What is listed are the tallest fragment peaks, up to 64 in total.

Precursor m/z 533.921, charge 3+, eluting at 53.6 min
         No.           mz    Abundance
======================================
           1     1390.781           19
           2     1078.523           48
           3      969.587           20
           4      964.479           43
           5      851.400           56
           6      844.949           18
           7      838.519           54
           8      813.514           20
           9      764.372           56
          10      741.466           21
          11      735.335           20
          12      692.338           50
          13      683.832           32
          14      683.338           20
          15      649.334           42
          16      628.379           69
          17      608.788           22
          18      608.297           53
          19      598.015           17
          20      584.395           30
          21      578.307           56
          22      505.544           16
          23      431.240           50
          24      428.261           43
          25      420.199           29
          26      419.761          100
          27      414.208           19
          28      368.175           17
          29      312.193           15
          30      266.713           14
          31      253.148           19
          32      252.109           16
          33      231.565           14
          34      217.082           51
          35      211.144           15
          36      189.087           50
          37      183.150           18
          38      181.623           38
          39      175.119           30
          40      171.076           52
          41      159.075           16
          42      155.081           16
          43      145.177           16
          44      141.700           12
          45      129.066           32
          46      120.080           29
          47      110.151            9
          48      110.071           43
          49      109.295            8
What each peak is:
ion	m/z
y7	851.400
y6	764.372
y4	578.307
y10++	608.297
b2	217.082
a2	189.087
y3	431.240
y12++	692.338
y9	1078.523
H immonium	110.071
y8	964.479
y5	649.334
y12-NH3++	683.832
y1	175.119
int. PAHN	420.199
F immonium	120.080
y12-H2O++	683.338
y3-NH3	414.208
int. HN	252.109
Candidates, best first:
  TDPAHNLSDAFQQR: 99%
Mods: none
Calculated monoisotopic mass: 1598.7437 Da
Intensity explained: 50%
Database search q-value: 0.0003
Order not fixed by the main ion series: T1-D2, P3-A4

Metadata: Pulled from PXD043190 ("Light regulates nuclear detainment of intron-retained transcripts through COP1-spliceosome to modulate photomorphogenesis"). Species of origin: Arabidopsis thaliana. Recorded for this sample: genotype: DCS2 overexpression (YFP tag); treatment: immunoprecipitation bait DCS2 (YFP tag). The peptides result from digestion with trypsin. Spectra were acquired by HCD fragmentation; the instrument was Orbitrap Fusion.